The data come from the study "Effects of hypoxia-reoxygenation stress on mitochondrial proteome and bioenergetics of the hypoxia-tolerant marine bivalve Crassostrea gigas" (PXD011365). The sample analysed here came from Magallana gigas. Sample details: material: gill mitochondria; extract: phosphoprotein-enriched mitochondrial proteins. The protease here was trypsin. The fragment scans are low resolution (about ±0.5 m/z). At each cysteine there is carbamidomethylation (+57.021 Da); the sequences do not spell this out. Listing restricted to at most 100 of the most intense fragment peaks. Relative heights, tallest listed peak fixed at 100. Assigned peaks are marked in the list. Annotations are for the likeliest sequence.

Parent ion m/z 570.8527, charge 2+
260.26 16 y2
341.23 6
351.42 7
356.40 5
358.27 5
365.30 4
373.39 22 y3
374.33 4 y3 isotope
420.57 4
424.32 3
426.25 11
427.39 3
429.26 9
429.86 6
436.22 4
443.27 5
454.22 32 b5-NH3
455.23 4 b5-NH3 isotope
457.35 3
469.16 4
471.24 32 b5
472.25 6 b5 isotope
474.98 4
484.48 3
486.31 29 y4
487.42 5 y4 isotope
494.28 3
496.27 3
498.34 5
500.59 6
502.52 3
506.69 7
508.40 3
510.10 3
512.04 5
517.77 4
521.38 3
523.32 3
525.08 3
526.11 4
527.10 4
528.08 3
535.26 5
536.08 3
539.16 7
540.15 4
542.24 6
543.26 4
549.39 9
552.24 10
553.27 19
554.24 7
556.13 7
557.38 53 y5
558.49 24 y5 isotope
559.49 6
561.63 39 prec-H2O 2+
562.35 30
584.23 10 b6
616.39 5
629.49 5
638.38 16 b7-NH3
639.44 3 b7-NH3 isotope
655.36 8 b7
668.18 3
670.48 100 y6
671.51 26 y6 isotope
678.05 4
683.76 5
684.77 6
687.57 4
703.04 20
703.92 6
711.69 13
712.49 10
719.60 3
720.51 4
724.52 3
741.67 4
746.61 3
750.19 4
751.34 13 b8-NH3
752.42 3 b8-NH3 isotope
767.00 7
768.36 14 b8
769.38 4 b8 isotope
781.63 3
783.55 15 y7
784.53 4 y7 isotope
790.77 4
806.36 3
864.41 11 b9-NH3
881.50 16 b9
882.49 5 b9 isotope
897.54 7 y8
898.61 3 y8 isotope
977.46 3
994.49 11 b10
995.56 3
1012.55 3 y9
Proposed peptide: AGDNLLALILK
Probability: 99%
Mods: none | Formula: C52H93N13O15 | Error: -0.5 ppm | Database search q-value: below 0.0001 | Stretches of unproven order: A1-G2